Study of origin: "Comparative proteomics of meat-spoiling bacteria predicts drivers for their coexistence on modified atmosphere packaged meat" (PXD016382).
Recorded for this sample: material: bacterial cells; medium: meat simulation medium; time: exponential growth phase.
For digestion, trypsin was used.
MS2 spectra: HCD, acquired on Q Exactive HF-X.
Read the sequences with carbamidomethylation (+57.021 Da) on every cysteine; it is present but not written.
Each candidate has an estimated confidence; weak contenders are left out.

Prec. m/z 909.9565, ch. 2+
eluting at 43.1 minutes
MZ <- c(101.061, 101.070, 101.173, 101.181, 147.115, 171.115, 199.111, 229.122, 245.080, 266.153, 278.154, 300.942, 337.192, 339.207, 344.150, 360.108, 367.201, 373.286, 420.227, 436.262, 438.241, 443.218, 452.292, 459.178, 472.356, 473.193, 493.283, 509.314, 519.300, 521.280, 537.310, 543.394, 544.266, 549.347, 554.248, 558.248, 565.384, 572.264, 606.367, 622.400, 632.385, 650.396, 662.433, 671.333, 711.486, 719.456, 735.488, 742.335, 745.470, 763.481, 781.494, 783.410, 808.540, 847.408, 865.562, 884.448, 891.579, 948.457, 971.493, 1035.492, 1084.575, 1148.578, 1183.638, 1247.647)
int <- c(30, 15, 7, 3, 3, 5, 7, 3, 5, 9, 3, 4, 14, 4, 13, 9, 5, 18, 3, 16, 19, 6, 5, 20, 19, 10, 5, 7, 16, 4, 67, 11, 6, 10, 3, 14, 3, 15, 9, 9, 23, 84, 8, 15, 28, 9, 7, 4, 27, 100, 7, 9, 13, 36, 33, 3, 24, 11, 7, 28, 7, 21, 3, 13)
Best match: IDDEVVISTPGGDM[Oxidation]QVK
Est. probability: 0.99
Modifications: oxidation on M14
Calculated monoisotopic mass: 1817.8717 Da
Precursor mass error: +14.7 ppm
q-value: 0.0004
Protein: Transcription elongation factor GreA (greA, A0A2R8A0Z4)
Organism: Carnobacterium divergens
Order not fixed by the main ion series: I1-D2, P10-D13, M14-V16
Labelled peaks: 147.115: y1+; 229.122: b2+; 344.150: b3+; 473.193: b4+; 521.280: y4+; 544.266: a5+; 554.248: b5-H2O+; 572.264: b5+; 671.333: b6+; 783.410: y8-CH4SO+; 847.408: y8+; 948.457: y9+; 971.493: y10-CH4SO+; 1035.492: y10+; 1084.575: y11-CH4SO+; 1148.578: y11+; 1247.647: y12+